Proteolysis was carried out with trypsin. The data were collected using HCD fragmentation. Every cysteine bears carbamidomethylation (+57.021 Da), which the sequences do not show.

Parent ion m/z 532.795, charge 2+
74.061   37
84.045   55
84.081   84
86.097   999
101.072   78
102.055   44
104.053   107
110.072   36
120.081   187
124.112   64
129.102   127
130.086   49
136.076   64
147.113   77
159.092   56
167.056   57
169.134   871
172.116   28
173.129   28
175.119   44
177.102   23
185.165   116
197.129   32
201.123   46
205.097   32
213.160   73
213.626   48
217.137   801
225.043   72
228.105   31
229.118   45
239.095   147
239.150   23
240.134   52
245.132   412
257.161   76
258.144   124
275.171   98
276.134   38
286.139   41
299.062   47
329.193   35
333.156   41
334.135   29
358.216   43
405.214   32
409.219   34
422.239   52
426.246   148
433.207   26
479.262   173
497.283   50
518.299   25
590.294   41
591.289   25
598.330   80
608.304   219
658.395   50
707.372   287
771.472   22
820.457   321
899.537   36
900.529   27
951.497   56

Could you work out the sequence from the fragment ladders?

The uncharged mass of the precursor at m/z 532.795 (2+) is 1063.575 Da.

The y ladder begins at 19.018 (water plus a proton) and is read from the C-terminus:
y1 147.113: +128.095 = K
y2 275.171: +128.058 = Q
y3 422.239: +147.068 = F
y4 479.262: +57.023 = G
y5 608.304: +129.042 = E
y6 707.372: +99.068 = V
y7 820.457: +113.085 = L/I
y8 951.497: +131.040 = M
Taking the last y ion from MH+ leaves 113.09 = L/I

b series, read from the N-terminus, starting from a proton (1.007):
b2 245.132: +244.125 = a gap, perhaps F + P, or L/I + M
b3 358.216: +113.084 = L/I

The spectrum matches LMIVEGFQK, whose calculated mass is 1063.574 Da. The masses do not tell L from I, so that choice is not read from the ladders.

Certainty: 0.99
Assigned peaks: 84.045 (immonium E-H2O), 84.081 (immonium K-NH3), 86.097 (immonium L/I), 101.072 (immonium Q), 102.055 (immonium E), 104.053 (immonium M), 120.081 (immonium F), 129.102 (y1-H2O), 130.086 (y1-NH3), 147.113 (y1), 177.102 (int. GF-CO), 185.165 (int. IV-CO), 201.123 (int. VE-CO), 205.097 (int. GF), 213.160 (int. IV), 217.137 (a2), 229.118 (int. VE), 240.134 (y4^2), 245.132 (b2), 257.161 (y2-H2O), 258.144 (y2-NH3), 275.171 (y2), 276.134 (int. FQ), 286.139 (int. VEG), 333.156 (int. GFQ), 358.216 (b3), 405.214 (y3-NH3), 422.239 (y3), 433.207 (int. VEGF), 479.262 (y4), 590.294 (y5-H2O), 608.304 (y5), 707.372 (y6), 820.457 (y7), 951.497 (y8)
Probable second peptide in the scan: KPVVSFIAGVTAPPGR [z=3] - 175.119 (y1), 329.193 (y3), 426.246 (y4), 497.283 (y5), 598.330 (y6), 658.395 (b6), 771.472 (b7), 899.537 (b9)